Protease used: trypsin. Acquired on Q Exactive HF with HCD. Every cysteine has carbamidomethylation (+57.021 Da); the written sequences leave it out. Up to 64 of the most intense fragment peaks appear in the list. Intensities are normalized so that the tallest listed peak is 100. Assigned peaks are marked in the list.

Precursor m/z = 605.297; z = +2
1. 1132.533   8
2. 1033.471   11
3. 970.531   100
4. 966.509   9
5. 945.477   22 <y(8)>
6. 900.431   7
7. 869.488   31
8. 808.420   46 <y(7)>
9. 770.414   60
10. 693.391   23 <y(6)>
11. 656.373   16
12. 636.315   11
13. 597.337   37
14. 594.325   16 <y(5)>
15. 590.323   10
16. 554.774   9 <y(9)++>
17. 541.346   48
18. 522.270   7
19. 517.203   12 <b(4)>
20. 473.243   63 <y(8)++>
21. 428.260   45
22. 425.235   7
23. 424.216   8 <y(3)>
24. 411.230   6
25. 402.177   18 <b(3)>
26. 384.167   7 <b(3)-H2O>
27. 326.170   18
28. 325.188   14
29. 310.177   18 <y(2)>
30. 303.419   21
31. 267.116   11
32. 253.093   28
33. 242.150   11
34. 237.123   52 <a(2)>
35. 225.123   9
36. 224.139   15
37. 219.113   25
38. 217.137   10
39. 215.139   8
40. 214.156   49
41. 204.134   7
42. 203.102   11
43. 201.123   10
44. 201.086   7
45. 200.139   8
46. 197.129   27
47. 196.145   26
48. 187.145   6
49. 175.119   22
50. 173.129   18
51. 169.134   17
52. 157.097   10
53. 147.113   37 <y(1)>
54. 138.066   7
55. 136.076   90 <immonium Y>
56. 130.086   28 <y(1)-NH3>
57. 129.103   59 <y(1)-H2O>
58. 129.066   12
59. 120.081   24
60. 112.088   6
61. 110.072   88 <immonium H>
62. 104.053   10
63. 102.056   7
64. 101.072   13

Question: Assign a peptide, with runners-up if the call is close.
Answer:
1. TYHDVGLNYK 99%

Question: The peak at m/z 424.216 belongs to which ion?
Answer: At m/z 424.216: y(3), corresponding to the last 3 residues (NYK), charge 1+.

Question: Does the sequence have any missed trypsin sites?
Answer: Zero missed sites.